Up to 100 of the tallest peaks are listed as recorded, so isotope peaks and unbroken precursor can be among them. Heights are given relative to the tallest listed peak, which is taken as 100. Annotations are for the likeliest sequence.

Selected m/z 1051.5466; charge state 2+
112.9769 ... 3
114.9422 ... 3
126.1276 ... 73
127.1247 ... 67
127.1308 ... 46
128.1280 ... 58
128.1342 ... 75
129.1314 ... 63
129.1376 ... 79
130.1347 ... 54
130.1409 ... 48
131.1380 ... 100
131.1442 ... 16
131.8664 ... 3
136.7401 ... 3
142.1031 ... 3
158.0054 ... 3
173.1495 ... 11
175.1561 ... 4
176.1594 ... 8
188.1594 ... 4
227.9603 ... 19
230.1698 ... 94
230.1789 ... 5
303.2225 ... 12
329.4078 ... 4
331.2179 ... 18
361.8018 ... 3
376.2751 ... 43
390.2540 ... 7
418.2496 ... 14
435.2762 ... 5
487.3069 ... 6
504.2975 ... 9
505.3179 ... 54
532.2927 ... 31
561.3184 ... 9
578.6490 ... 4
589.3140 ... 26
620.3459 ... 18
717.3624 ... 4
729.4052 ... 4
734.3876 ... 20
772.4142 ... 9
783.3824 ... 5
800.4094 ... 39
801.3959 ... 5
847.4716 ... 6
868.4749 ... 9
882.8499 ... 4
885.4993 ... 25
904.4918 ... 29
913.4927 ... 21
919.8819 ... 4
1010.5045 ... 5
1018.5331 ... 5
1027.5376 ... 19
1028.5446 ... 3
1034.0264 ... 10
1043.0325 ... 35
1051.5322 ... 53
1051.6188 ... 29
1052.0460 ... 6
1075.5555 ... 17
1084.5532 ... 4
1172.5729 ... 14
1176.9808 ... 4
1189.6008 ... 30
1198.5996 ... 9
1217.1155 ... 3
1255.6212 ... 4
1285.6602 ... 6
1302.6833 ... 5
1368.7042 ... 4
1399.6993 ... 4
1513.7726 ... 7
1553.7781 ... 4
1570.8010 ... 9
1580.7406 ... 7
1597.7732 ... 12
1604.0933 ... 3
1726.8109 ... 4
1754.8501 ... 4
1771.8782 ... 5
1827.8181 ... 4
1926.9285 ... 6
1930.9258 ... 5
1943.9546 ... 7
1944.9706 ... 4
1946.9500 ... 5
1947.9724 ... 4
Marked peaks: 376.2751 = y_1 +K[TMT6plex], 505.3179 = y_2 +E, 620.3459 = y_3 +D, 734.3876 = y_4 +N, 847.4716 = y_5 +L, 904.4918 = y_6 +G, 1018.5331 = y_7 +N, 1075.5555 = y_8 +G, 1189.6008 = y_9 +N, 1302.6833 = y_10 +I, 1513.7726 = y_12 +PN, 1570.8010 = y_13 +G, 1771.8782 = y_15 +SN, 331.2179 = b_1 +[TMT6plex]-T, 418.2496 = b_2 +S, 532.2927 = b_3 +N, 589.3140 = b_4 +G, 800.4094 = b_6 +PN, 913.4927 = b_7 +I, 1027.5376 = b_8 +N, 1084.5532 = b_9 +G, 1198.5996 = b_10 +N, 1255.6212 = b_11 +G, 1368.7042 = b_12 +L, 1597.7732 = b_14 +ND, 1726.8109 = b_15 +E, 487.3069 = y_2-H2O, 717.3624 = y_4-NH3, 1172.5729 = y_9-NH3, 1285.6602 = y_10-NH3, 1399.6993 = y_11-NH3, 1553.7781 = y_13-NH3, 1754.8501 = y_15-NH3, 783.3824 = b_6-NH3, 1010.5045 = b_8-NH3, 1580.7406 = b_14-NH3, 303.2225 = a_1, 390.2540 = a_2, 504.2975 = a_3, 561.3184 = a_4, 772.4142 = a_6, 885.4993 = a_7, 1043.0325 = precursor-NH3^2+, 230.1698 = tag ion, 126.1276 = reporter, 127.1247 = reporter, 127.1308 = reporter, 128.1280 = reporter, 128.1342 = reporter, 129.1314 = reporter, 129.1376 = reporter, 130.1347 = reporter, 130.1409 = reporter, 131.1380 = reporter, 131.1442 = reporter, 1028.5446 = b_8 isotope
ID: [TMT6plex]-TSNGPNINGNGLNDEK[TMT6plex] (99%)
Modified residues: a TMT 6/10/11-plex tag on the N-terminus and a TMT 6/10/11-plex tag on K16
Molecular formula: C81[13C]8H146N24[15N]2O32
Precursor mass error: -0.9 ppm
Share of listed intensity explained: 85%
Backbone bonds with an ion: 14 of 15
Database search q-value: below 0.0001

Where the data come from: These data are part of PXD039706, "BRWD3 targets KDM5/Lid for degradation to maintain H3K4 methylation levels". The sample was prepared from Drosophila melanogaster. Experimental condition: material: embryos; time: 18-24 h after egg laying; extract: anti-HA immunoprecipitation; mixed conditions: BRWD3-HA IP and Oregon-R control IP, 3 replicates each. Cleavage enzyme: trypsin. Recorded with HCD fragmentation (instrument: Orbitrap Fusion).